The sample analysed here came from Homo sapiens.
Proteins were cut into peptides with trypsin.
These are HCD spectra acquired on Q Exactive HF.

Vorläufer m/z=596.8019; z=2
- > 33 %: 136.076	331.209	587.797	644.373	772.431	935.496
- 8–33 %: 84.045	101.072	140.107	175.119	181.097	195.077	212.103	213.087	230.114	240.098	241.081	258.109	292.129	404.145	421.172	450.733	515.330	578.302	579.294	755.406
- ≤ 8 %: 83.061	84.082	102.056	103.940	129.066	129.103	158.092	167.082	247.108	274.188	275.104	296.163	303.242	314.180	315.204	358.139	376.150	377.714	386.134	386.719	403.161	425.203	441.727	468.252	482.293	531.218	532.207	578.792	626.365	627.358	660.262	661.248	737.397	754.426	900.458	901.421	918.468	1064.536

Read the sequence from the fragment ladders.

The neutral mass of the precursor (m/z 596.8019, 2+) is 1191.589 Da.

From the C-terminus, the y series, with water plus one proton (19.018) as its origin:
y1 175.119: +156.101 = R
y2 274.188: +99.069 = V
y3 331.209: +57.021 = G
y ion 515.330: +184.121 = perhaps A + L/I (order unknown)
y ion 644.373: +129.043 = E
y ion 772.431: +128.058 = Q
y ion 935.496: +163.065 = Y
y ion 1064.536: +129.040 = E
Last y ion to whole peptide (MH+): 128.06 = Q

The b series is read from the N-terminus and starts from a proton (1.007):
b2 258.109: +257.102 = perhaps A + W, or E + Q (order unknown)
b3 421.172: +163.063 = Y

Sequence with mass gaps: QEYQE<gap 184.121>GVR.

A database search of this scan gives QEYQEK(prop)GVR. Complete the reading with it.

- K(prop): calculated 184.121, observed 184.121
Total: 1191.588 Da calculated, 1191.589 Da from the precursor.

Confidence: highly likely, 90%
Annotation: 84.045: immonium E-H2O, 101.072: a1, 102.056: immonium E, 136.076: immonium Y, 158.092: y1-NH3, 175.119: y1, 230.114: a2, 240.098: b2-H2O, 241.081: b2-NH3, 258.109: b2, 274.188: y2, 292.129: internal YQ, 314.180: y3-NH3, 331.209: y3, 377.714: y6-H2O 2+, 386.719: y6 2+, 403.161: b3-H2O, 404.145: b3-NH3, 421.172: b3, 468.252: y7 2+, 515.330: y4, 531.218: b4-H2O, 532.207: b4-NH3, 587.797: precursor-H2O 2+, 626.365: y5-H2O, 644.373: y5, 660.262: b5-H2O, 661.248: b5-NH3, 754.426: y6-H2O, 755.406: y6-NH3, 772.431: y6, 918.468: y7-NH3, 935.496: y7, 1064.536: y8